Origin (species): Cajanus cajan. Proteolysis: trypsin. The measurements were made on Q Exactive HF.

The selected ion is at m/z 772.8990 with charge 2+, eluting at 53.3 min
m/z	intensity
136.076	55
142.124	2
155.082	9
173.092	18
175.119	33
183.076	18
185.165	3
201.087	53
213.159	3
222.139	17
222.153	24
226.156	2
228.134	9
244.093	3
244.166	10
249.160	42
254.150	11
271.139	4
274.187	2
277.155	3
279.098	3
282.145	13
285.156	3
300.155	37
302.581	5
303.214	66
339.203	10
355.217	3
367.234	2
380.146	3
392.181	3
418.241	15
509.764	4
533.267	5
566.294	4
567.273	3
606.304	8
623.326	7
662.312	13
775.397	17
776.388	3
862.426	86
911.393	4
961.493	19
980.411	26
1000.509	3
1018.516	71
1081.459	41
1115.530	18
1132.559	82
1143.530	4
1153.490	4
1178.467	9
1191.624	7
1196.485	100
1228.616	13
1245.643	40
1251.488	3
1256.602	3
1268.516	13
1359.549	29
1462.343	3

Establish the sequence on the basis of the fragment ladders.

The precursor's neutral mass is 1543.783 Da, given m/z 772.8990 and charge 2+.

The y series is read from the C-terminus and starts from water plus a proton (19.018):
y1 175.119: +156.101 = R
y2 303.214: +128.095 = K
y3 418.241: +115.027 = D
y4 533.267: +115.026 = D
y5 662.312: +129.045 = E
y6 775.397: +113.085 = L/I
y7 862.426: +87.029 = S
y8 961.493: +99.067 = V
y9 1018.516: +57.023 = G
y10 1132.559: +114.043 = N
y11 1245.643: +113.084 = L/I
What is left from the last y ion to MH+: 299.15 = perhaps L/I + W (order unknown)

With a proton (1.007) as the starting point, the b ladder from the N-terminus reads:
b2 201.087: +200.080 = perhaps A + E (order unknown)
b3 300.155: +99.068 = V

Partial sequence: [200.080 Da]VLNGVSLEDDKR. Leu and Ile weigh the same, so both are written L.

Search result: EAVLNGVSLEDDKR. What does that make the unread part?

Gap 200.080 -> EA (200.080)
Calculated mass 1543.784 Da; observed 1543.783 Da.

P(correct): 99%
Matched peaks: y1 (175.119), y2 (303.214), y3 (418.241), y4 (533.267), y5 (662.312), y6 (775.397), y7 (862.426), y8 (961.493), y9 (1018.516), y9++ (509.764), y10 (1132.559), y11 (1245.643), y11++ (623.326), b2 (201.087), b3 (300.155), y9-H2O (1000.509), y10-NH3 (1115.530), y11-NH3 (1228.616), b2-H2O (183.076), b3-H2O (282.145), b6-H2O (566.294), b6-NH3 (567.273), a2 (173.092), internal VL-CO (185.165), internal VL (213.159), internal LN (228.134), internal NGV (271.139), internal LNG (285.156)